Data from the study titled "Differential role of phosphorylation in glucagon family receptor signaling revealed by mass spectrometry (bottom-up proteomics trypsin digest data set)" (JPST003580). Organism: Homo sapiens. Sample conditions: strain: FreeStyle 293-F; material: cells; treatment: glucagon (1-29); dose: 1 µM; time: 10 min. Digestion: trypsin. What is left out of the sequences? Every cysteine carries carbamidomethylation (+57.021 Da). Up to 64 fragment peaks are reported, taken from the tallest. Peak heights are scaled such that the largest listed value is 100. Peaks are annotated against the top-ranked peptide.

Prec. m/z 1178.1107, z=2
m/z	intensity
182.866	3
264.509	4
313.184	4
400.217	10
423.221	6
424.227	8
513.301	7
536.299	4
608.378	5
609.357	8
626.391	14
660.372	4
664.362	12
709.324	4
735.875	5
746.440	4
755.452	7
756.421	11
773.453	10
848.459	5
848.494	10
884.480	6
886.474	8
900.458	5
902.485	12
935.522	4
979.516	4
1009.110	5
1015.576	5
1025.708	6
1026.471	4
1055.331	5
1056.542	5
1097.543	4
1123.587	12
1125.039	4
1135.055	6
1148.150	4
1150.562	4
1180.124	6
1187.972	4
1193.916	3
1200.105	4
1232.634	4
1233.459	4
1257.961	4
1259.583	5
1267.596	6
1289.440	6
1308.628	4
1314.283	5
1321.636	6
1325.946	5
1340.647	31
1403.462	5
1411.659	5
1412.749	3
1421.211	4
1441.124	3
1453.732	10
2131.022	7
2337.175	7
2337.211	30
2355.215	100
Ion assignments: 423.221 = y3 +FEK; 536.299 = y4 +I; 664.362 = y5 +Q; 848.494 = y7 +AL; 935.522 = y8 +S; 1123.587 = y10 +TS; 1340.647 = y12 +GC; 1453.732 = y13 +L; 313.184 = b3 +QLA; 400.217 = b4 +S; 513.301 = b5 +L; 626.391 = b6 +L; 773.453 = b7 +F; 902.485 = b8 +E; 1015.576 = b9 +L; 1232.634 = b11 +GC; 608.378 = b6-H2O; 609.357 = b6-NH3; 755.452 = b7-H2O; 756.421 = b7-NH3; 884.480 = b8-H2O; 2355.215 = precursor
Putative peptide: QLASLLFELGCTSSALQIFEK (very strong, 99%)
Modified residues: only the fixed ones
Formula: C106H171N25O33S
Calculated mass: 2354.2192 Da
Error: -5.2 ppm
Intensity explained: 56%
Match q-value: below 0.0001
Protein match: Tetratricopeptide repeat protein 27 (TTC27, Q6P3X3)